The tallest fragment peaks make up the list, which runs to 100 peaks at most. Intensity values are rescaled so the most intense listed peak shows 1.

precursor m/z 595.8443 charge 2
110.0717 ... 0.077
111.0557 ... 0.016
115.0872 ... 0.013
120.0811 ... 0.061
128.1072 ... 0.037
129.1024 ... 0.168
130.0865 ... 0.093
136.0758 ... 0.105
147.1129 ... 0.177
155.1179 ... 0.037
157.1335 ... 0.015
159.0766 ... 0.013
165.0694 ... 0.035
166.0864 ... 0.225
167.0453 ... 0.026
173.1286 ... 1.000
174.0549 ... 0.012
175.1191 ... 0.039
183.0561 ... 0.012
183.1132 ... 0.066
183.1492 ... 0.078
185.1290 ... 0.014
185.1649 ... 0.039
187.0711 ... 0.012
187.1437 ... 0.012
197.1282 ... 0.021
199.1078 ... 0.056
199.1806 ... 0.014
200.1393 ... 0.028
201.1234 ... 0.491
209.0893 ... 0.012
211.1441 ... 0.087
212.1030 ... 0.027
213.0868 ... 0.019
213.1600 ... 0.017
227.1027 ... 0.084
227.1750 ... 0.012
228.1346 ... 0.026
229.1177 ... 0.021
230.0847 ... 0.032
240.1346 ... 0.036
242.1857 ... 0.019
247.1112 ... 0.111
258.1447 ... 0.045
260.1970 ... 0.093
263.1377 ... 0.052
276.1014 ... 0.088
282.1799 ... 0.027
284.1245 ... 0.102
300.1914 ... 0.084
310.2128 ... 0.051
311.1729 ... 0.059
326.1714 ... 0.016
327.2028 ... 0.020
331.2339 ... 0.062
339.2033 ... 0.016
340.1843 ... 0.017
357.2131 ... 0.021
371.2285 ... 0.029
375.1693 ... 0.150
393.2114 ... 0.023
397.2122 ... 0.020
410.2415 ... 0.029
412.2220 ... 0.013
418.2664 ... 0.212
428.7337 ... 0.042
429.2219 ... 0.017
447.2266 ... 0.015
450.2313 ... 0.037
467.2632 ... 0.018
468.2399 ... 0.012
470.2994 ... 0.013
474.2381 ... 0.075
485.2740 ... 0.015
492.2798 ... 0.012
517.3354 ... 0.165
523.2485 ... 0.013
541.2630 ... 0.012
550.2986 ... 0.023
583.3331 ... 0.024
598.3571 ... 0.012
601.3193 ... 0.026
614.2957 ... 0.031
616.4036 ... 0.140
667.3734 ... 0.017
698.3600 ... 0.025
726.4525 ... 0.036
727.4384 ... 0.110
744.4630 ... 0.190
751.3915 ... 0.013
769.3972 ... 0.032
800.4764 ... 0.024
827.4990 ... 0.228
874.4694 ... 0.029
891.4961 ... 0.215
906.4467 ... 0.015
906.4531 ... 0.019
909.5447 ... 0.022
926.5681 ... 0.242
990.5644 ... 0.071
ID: SIVM(+15.99)QVVSALK 99%
Mods: oxidation on M4 | Molecular formula: C52H95N13O16S | Precursor error: +0.0 ppm | Bonds covered: 9 of 10 | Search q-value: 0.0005 | Residues the ladder does not order: S1-I2
Peaks accounted for:
173.13: a2+
201.12: b2+
926.57: y9-CH4SO+
827.50: y8-CH4SO+
891.50: y8+
418.27: y4+
744.46: y7+
147.11: y1+
129.10: y1-H2O+
517.34: y5+
375.17: internal-VM(+15.99)Q
616.40: y6+
247.11: internal-VM(+15.99)
727.44: y7-NH3+
260.20: y2+
130.09: y1-NH3+
276.10: internal-M(+15.99)Q
300.19: b3+
474.24: internal-VM(+15.99)QV
990.56: y9+
183.11: b2-H2O+
331.23: y3+
258.14: internal-VSA
185.16: internal-IV-CO
240.13: internal-VSA-H2O
726.45: y7-H2O+
874.47: y8-NH3+
371.23: internal-VSAL
200.14: internal-QV-CO
282.18: b3-H2O+
228.13: internal-QV
357.21: internal-VVSA
327.20: internal-QVV
242.19: y2-H2O+
213.16: internal-IV
157.13: internal-AL-CO
447.23: b4+
185.13: internal-AL
159.08: internal-SA

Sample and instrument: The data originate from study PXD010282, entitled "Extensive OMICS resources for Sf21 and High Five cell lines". Organisms in this study: Spodoptera frugiperda and Trichoplusia ni. Recorded for this sample: strain: Sf21; material: cells; extract: tryptic peptides, high pH reversed-phase prefractionated; method: MaxQuant Andromeda peak list, HCD FTMS. Proteins were cut into peptides with trypsin. Where isotope peaks gave a fragment's charge, it was converted to its singly charged m/z.